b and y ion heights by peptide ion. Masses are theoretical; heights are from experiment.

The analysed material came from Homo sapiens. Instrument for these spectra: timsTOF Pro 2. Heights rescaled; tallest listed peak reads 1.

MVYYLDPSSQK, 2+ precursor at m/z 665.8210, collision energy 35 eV
mass_to_charge = 231.116; intensity = 0.23; id = b2
mass_to_charge = 362.203; intensity = 0.14; id = y3
mass_to_charge = 394.180; intensity = 0.51; id = b3
mass_to_charge = 449.235; intensity = 0.28; id = y4
mass_to_charge = 546.288; intensity = 1.00; id = y5
mass_to_charge = 557.243; intensity = 0.14; id = b4
mass_to_charge = 661.315; intensity = 1.00; id = y6
mass_to_charge = 670.327; intensity = 0.27; id = b5
mass_to_charge = 774.399; intensity = 0.73; id = y7
mass_to_charge = 785.354; intensity = 0.24; id = b6
mass_to_charge = 882.407; intensity = 0.15; id = b7
mass_to_charge = 937.463; intensity = 0.63; id = y8
mass_to_charge = 969.439; intensity = 0.21; id = b8
mass_to_charge = 1056.471; intensity = 0.20; id = b9
mass_to_charge = 1100.526; intensity = 0.85; id = y9
mass_to_charge = 1199.594; intensity = 0.31; id = y10

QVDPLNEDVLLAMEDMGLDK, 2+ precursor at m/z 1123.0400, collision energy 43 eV
mass_to_charge = 343.161; intensity = 0.65; id = b3
mass_to_charge = 440.214; intensity = 1.00; id = b4
mass_to_charge = 553.298; intensity = 0.86; id = b5
mass_to_charge = 563.286; intensity = 0.68; id = y5
mass_to_charge = 667.341; intensity = 0.80; id = b6
mass_to_charge = 678.313; intensity = 0.89; id = y6
mass_to_charge = 807.355; intensity = 0.82; id = y7
mass_to_charge = 938.396; intensity = 0.98; id = y8
mass_to_charge = 1009.433; intensity = 0.68; id = y9
mass_to_charge = 1010.479; intensity = 0.64; id = b9
mass_to_charge = 1122.517; intensity = 0.67; id = y10
mass_to_charge = 1123.563; intensity = 0.80; id = b10
mass_to_charge = 1236.647; intensity = 0.76; id = b11
mass_to_charge = 1438.725; intensity = 0.67; id = b13

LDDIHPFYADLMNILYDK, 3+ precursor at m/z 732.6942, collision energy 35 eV
mass_to_charge = 262.140; intensity = 0.37; id = y2
mass_to_charge = 344.145; intensity = 0.19; id = b3
mass_to_charge = 383.211; intensity = 0.14; id = y6^2
mass_to_charge = 419.708; intensity = 0.21; id = b7^2
mass_to_charge = 425.203; intensity = 0.62; id = y3
mass_to_charge = 448.731; intensity = 0.29; id = y7^2
mass_to_charge = 457.229; intensity = 0.18; id = b4
mass_to_charge = 501.240; intensity = 0.17; id = b8^2
mass_to_charge = 505.273; intensity = 0.09; id = y8^2
mass_to_charge = 536.759; intensity = 0.24; id = b9^2
mass_to_charge = 538.287; intensity = 0.92; id = y4
mass_to_charge = 594.272; intensity = 0.68; id = b10^2
mass_to_charge = 594.288; intensity = 0.36; id = b5
mass_to_charge = 650.814; intensity = 0.13; id = b11^2
mass_to_charge = 651.371; intensity = 0.36; id = y5
mass_to_charge = 691.341; intensity = 0.06; id = b6
mass_to_charge = 765.414; intensity = 1.00; id = y6
mass_to_charge = 773.356; intensity = 0.22; id = b13^2
mass_to_charge = 801.897; intensity = 0.11; id = y13^2
mass_to_charge = 829.898; intensity = 0.10; id = b14^2
mass_to_charge = 838.409; intensity = 0.11; id = b7
mass_to_charge = 870.427; intensity = 0.13; id = y14^2
mass_to_charge = 886.440; intensity = 0.16; id = b15^2
mass_to_charge = 896.455; intensity = 0.51; id = y7
mass_to_charge = 926.969; intensity = 0.14; id = y15^2
mass_to_charge = 984.482; intensity = 0.25; id = y16^2
mass_to_charge = 1001.473; intensity = 0.31; id = b8
mass_to_charge = 1009.539; intensity = 0.22; id = y8
mass_to_charge = 1041.996; intensity = 0.40; id = y17^2
mass_to_charge = 1072.510; intensity = 0.11; id = b9
mass_to_charge = 1124.566; intensity = 0.08; id = y9
mass_to_charge = 1187.537; intensity = 0.23; id = b10
mass_to_charge = 1195.603; intensity = 0.10; id = y10
mass_to_charge = 1300.621; intensity = 0.24; id = b11
mass_to_charge = 1431.661; intensity = 0.11; id = b12
mass_to_charge = 1505.734; intensity = 0.02; id = y12
mass_to_charge = 1545.704; intensity = 0.08; id = b13
mass_to_charge = 1602.787; intensity = 0.08; id = y13
mass_to_charge = 1658.788; intensity = 0.05; id = b14

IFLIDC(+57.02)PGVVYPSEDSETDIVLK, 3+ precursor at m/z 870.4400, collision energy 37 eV
mass_to_charge = 261.160; intensity = 0.52; id = b2
mass_to_charge = 374.244; intensity = 0.18; id = b3
mass_to_charge = 487.328; intensity = 0.33; id = b4
mass_to_charge = 666.830; intensity = 1.00; id = y12^2
mass_to_charge = 688.424; intensity = 0.39; id = y6
mass_to_charge = 748.362; intensity = 1.00; id = y13^2
mass_to_charge = 762.385; intensity = 0.62; id = b6
mass_to_charge = 817.467; intensity = 0.36; id = y7
mass_to_charge = 847.430; intensity = 0.61; id = y15^2
mass_to_charge = 904.499; intensity = 0.52; id = y8
mass_to_charge = 916.460; intensity = 0.90; id = b8
mass_to_charge = 924.467; intensity = 0.33; id = y17^2
mass_to_charge = 1015.528; intensity = 0.38; id = b9
mass_to_charge = 1019.526; intensity = 0.70; id = y9
mass_to_charge = 1114.597; intensity = 0.08; id = b10
mass_to_charge = 1148.568; intensity = 0.44; id = y10
mass_to_charge = 1235.600; intensity = 0.56; id = y11
mass_to_charge = 1277.660; intensity = 0.26; id = b11
mass_to_charge = 1332.653; intensity = 0.29; id = y12

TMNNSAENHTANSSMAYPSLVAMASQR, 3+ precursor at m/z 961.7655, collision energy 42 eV
mass_to_charge = 303.178; intensity = 0.26; id = y2
mass_to_charge = 347.138; intensity = 0.45; id = b3
mass_to_charge = 461.247; intensity = 0.32; id = y4
mass_to_charge = 530.284; intensity = 0.56; id = y10^2
mass_to_charge = 548.213; intensity = 0.33; id = b5
mass_to_charge = 592.287; intensity = 0.44; id = y5
mass_to_charge = 611.816; intensity = 0.53; id = y11^2
mass_to_charge = 663.324; intensity = 0.31; id = y6
mass_to_charge = 730.297; intensity = 0.52; id = b14^2
mass_to_charge = 756.371; intensity = 0.06; id = y14^2
mass_to_charge = 762.393; intensity = 0.45; id = y7
mass_to_charge = 795.817; intensity = 0.43; id = b15^2
mass_to_charge = 831.336; intensity = 0.16; id = b16^2
mass_to_charge = 875.477; intensity = 0.39; id = y8
mass_to_charge = 912.867; intensity = 1.00; id = b17^2
mass_to_charge = 962.509; intensity = 0.24; id = y9
mass_to_charge = 999.395; intensity = 0.45; id = b9
mass_to_charge = 1059.562; intensity = 0.39; id = y10
mass_to_charge = 1110.986; intensity = 0.20; id = b21^2
mass_to_charge = 1171.480; intensity = 0.28; id = b11
mass_to_charge = 1222.625; intensity = 0.12; id = y11
mass_to_charge = 1269.079; intensity = 0.48; id = y24^2
mass_to_charge = 1285.523; intensity = 0.30; id = b12
mass_to_charge = 1293.662; intensity = 0.14; id = y12
mass_to_charge = 1326.100; intensity = 0.27; id = y25^2

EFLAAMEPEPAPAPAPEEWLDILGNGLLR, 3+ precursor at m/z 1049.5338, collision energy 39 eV
mass_to_charge = 629.373; intensity = 0.63; id = y6
mass_to_charge = 792.360; intensity = 0.71; id = b7
mass_to_charge = 855.541; intensity = 1.00; id = y8
mass_to_charge = 889.412; intensity = 0.98; id = b8
mass_to_charge = 1065.073; intensity = 0.72; id = y20^2

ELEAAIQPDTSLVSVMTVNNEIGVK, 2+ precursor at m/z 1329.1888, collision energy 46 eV
mass_to_charge = 443.214; intensity = 0.73; id = b4
mass_to_charge = 514.251; intensity = 1.00; id = b5
mass_to_charge = 627.335; intensity = 1.00; id = b6
mass_to_charge = 755.393; intensity = 0.62; id = b7
mass_to_charge = 773.415; intensity = 0.65; id = y7
mass_to_charge = 973.531; intensity = 0.34; id = y9
mass_to_charge = 1104.572; intensity = 0.42; id = y10
mass_to_charge = 1389.741; intensity = 0.64; id = y13

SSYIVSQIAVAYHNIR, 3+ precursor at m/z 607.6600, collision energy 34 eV
mass_to_charge = 338.135; intensity = 0.73; id = b3
mass_to_charge = 451.219; intensity = 0.95; id = b4
mass_to_charge = 472.259; intensity = 0.67; id = y8^2
mass_to_charge = 539.305; intensity = 0.81; id = y4
mass_to_charge = 550.287; intensity = 0.59; id = b5
mass_to_charge = 636.346; intensity = 0.88; id = y11^2
mass_to_charge = 685.881; intensity = 0.65; id = y12^2
mass_to_charge = 702.368; intensity = 0.55; id = y5
mass_to_charge = 773.405; intensity = 0.51; id = y6
mass_to_charge = 823.954; intensity = 0.55; id = y14^2
mass_to_charge = 872.474; intensity = 1.00; id = y7
mass_to_charge = 943.511; intensity = 0.24; id = y8
mass_to_charge = 1056.595; intensity = 0.58; id = y9
mass_to_charge = 1184.653; intensity = 0.22; id = y10
mass_to_charge = 1271.686; intensity = 0.59; id = y11

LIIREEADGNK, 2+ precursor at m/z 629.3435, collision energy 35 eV
mass_to_charge = 227.175; intensity = 0.65; id = b2
mass_to_charge = 318.177; intensity = 0.74; id = y3
mass_to_charge = 433.204; intensity = 1.00; id = y4
mass_to_charge = 754.446; intensity = 0.62; id = b6
mass_to_charge = 825.483; intensity = 0.96; id = b7
mass_to_charge = 918.428; intensity = 0.54; id = y8
mass_to_charge = 940.510; intensity = 0.29; id = b8
mass_to_charge = 997.531; intensity = 0.14; id = b9
mass_to_charge = 1031.512; intensity = 0.54; id = y9
mass_to_charge = 1111.574; intensity = 0.15; id = b10

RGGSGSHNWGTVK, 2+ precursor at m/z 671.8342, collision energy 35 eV
mass_to_charge = 271.151; intensity = 0.37; id = b3
mass_to_charge = 347.229; intensity = 0.37; id = y3
mass_to_charge = 404.250; intensity = 0.68; id = y4
mass_to_charge = 502.237; intensity = 0.45; id = b6
mass_to_charge = 590.330; intensity = 0.32; id = y5
mass_to_charge = 639.296; intensity = 0.24; id = b7
mass_to_charge = 704.373; intensity = 1.00; id = y6
mass_to_charge = 753.339; intensity = 0.71; id = b8
mass_to_charge = 939.418; intensity = 0.65; id = b9
mass_to_charge = 985.485; intensity = 0.40; id = y9
mass_to_charge = 996.439; intensity = 0.35; id = b10
mass_to_charge = 1097.487; intensity = 0.29; id = b11
mass_to_charge = 1186.560; intensity = 0.33; id = y12